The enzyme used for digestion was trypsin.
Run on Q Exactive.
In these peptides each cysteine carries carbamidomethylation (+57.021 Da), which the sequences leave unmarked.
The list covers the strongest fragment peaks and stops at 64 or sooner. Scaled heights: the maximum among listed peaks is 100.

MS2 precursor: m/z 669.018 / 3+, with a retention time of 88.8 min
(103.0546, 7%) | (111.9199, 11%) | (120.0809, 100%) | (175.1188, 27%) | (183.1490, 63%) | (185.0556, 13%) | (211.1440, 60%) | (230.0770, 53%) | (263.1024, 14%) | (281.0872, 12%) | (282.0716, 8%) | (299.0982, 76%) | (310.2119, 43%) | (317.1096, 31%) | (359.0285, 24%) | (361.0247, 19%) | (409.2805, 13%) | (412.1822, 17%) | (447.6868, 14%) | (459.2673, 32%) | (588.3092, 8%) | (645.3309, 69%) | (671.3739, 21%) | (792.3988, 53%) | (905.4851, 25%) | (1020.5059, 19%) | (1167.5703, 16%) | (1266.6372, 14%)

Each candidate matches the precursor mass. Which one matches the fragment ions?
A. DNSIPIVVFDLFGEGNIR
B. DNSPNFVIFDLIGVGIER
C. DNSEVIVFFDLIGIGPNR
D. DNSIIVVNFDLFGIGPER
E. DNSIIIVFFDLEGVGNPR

Final answer: A, DNSIPIVVFDLFGEGNIR. Totals of matched b and y ions: 11 for A, 3 for B, 3 for C, 3 for D and 3 for E.

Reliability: 99%
Fragment annotation:
- 120.0809: Imm-F
- 299.0982: b3-H2O
- 645.3309: y6
- 183.1490: internal-IP-CO
- 211.1440: internal-IP
- 230.0770: b2
- 792.3988: y7
- 310.2119: internal-PIV
- 459.2673: y4
- 317.1096: b3
- 175.1188: y1
- 905.4851: y8
- 671.3739: internal-PIVVFD
- 1020.5059: y9
- 412.1822: b4-H2O
- 1167.5703: y10
- 1266.6372: y11
- 263.1024: internal-FD
- 409.2805: internal-PIVV
- 588.3092: y5